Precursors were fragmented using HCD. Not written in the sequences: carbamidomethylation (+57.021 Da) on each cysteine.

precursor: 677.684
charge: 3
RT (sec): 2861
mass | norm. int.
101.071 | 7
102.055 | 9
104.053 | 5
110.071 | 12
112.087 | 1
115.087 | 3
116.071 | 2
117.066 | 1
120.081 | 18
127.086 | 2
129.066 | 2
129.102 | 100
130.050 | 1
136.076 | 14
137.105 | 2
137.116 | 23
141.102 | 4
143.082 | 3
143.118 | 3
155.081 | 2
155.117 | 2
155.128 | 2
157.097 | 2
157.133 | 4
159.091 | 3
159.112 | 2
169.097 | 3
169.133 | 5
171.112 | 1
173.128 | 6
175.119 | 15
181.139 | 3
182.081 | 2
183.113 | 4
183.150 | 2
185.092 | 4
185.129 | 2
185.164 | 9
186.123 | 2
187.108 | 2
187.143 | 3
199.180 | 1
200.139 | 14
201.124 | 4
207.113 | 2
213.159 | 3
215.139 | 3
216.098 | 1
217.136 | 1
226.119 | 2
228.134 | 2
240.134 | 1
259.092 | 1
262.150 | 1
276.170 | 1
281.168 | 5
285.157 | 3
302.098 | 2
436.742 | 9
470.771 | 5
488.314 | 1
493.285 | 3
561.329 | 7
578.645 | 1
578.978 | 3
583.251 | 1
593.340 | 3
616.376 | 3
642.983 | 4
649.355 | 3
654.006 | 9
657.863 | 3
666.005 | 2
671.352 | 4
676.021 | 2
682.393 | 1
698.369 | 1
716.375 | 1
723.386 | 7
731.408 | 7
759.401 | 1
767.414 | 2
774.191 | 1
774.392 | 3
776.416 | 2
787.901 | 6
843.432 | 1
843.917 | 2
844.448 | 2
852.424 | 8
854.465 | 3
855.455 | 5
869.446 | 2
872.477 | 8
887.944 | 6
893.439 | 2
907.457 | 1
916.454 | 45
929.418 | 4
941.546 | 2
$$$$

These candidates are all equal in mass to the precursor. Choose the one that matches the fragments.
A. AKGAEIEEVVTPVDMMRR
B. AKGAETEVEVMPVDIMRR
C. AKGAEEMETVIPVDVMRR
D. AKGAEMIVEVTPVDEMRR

Choice C (AKGAEEMETVIPVDVMRR).

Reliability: almost certain, 99%
Peak annotations: 102.055 immonium E; 104.053 immonium M; 112.087 immonium R-NH3; 120.081 b(3)-H2O^2; 175.119 y(1); 183.113 b(2)-NH3; 200.139 b(2); 240.134 b(3)-NH3; 281.168 y(4)^2; 436.742 y(7)^2; 493.285 y(8)^2; 561.329 y(4); 593.340 y(10)^2; 649.355 y(11)-NH3^2; 654.006 y(17)^3; 657.863 y(11)^2; 698.369 internal-PVDVMR; 723.386 y(12)^2; 787.901 y(13)^2; 843.917 y(14)-NH3^2; 852.424 y(14)^2; 854.465 y(7)-H2O; 855.455 y(7)-NH3; 872.477 y(7); 887.944 y(15)^2; 907.457 y(16)-H2O^2; 916.454 y(16)^2